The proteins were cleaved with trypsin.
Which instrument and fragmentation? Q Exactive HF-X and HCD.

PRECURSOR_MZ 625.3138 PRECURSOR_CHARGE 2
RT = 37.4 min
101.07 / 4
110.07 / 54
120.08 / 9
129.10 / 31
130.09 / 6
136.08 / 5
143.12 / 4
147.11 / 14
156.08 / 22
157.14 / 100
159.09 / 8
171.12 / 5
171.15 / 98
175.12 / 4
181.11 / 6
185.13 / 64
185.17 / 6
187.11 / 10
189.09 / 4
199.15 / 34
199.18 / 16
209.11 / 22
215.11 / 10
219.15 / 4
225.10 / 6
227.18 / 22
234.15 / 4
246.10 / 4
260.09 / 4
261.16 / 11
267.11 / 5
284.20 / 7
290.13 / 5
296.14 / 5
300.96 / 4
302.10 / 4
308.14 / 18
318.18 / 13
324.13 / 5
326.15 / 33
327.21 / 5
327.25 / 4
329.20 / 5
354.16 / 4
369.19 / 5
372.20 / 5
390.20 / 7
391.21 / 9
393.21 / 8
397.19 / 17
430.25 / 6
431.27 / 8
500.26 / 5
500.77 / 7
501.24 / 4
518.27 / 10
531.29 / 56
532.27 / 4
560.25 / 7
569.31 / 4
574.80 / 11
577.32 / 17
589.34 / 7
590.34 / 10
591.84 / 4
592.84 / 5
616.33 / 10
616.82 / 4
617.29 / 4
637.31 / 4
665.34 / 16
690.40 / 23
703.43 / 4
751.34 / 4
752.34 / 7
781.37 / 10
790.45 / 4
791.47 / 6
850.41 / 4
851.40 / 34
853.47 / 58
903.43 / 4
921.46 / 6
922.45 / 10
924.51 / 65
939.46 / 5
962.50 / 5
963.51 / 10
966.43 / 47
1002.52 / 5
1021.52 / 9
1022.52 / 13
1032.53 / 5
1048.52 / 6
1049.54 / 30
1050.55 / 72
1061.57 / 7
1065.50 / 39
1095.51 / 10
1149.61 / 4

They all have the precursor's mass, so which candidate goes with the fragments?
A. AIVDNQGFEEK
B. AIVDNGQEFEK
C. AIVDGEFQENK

Option C: AIVDGEFQENK. The counts of b and y ions that match are 6 for A, 6 for B and 10 for C.

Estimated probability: 99%
Peak annotations:
101.07 → Q immonium
120.08 → F immonium
129.10 → y1-H2O+
130.09 → y1-NH3+
147.11 → y1+
157.14 → a2+
185.13 → b2+
261.16 → y2+
284.20 → b3+
302.10 → internal DGE
390.20 → y3+
500.26 → y4-H2O+
501.24 → y4-NH3+
518.27 → y4+
665.34 → y5+
851.40 → y7+
966.43 → y8+
1065.50 → y9+
Further peaks fit a co-eluting peptide: TSHAYLFTGPR, charge 2, m/z 625.33; its peaks: y1+ 175.12, b2+ 189.09, b3+ 326.15, y3+ 329.20, b4+ 397.19, y4+ 430.25, b5+ 560.25, y5+ 577.32, y6+ 690.40, y7+ 853.47, b8+ 921.46, y8+ 924.51, y9+ 1061.57